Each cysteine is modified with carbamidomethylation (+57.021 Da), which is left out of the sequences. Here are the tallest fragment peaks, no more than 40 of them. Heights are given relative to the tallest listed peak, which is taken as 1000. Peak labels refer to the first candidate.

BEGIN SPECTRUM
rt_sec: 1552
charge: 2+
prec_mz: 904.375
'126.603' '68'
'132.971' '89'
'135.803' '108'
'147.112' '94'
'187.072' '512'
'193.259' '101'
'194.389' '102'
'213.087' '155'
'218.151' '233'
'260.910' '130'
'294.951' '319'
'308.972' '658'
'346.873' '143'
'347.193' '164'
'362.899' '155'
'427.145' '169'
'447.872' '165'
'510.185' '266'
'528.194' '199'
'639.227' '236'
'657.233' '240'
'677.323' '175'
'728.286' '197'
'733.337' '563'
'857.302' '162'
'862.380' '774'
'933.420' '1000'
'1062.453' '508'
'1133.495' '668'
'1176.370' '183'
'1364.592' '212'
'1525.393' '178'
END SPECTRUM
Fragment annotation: 147.112 y1 +K, 218.151 y2 +A, 347.193 y3 +E, 733.337 y7, 862.380 y8 +E, 933.420 y9 +A, 1062.453 y10 +E, 1133.495 y11 +A, 427.145 b4-H2O, 528.194 b5-H2O, 657.233 b6-H2O, 187.072 int(EG)
What it could be:
1. EEGETEAEAEGEEAEAK 0.99
Modifications: none
Share of listed intensity explained: 57%
Bond coverage: 8 of 16
Precursor neutral mass: 1806.735 Da
Residues whose order the peaks leave open: E1-E6, G11-A14

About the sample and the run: Species sampled: Homo sapiens. Fragmentation: HCD.